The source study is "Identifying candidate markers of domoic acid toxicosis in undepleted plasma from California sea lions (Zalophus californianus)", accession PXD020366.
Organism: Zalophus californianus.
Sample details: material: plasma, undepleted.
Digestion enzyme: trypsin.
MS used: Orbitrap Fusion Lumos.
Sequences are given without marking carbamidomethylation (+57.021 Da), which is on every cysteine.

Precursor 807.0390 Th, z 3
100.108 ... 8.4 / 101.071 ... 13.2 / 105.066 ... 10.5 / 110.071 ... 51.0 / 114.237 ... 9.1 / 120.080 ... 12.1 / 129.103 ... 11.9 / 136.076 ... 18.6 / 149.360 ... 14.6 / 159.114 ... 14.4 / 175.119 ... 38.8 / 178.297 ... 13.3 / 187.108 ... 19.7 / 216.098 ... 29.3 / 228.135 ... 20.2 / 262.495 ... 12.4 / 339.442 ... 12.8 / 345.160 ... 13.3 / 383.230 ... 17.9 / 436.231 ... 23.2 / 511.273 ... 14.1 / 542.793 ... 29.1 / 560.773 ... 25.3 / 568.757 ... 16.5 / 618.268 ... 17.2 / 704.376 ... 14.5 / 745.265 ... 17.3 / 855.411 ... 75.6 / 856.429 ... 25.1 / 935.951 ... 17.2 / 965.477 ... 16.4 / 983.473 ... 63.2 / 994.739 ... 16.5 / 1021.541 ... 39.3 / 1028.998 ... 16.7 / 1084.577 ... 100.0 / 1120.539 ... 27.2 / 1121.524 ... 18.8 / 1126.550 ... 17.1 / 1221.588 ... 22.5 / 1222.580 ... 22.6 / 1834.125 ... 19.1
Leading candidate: SQM(ox)ADHAAAWLTHQGSFQGGFR
P(correct): 0.90
Competing matches: none in contention
Molecular formula: C105H151N33O32S
Calculated mass: 2418.0924 Da
Error: +1.2 ppm
Backbone bonds with an ion: 9 of 21
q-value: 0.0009
Species: Zalophus californianus
Neutral mass: 2418.095 Da
Fragment ions:
175.119 y1
436.231 y4
855.411 y8
983.473 y9
1120.539 y10
560.773 y10(2+)
1221.588 y11
935.951 y17(2+)
1028.998 y19(2+)
216.098 b2
965.477 y9-H2O
101.071 immonium Q
110.071 immonium H
120.080 immonium F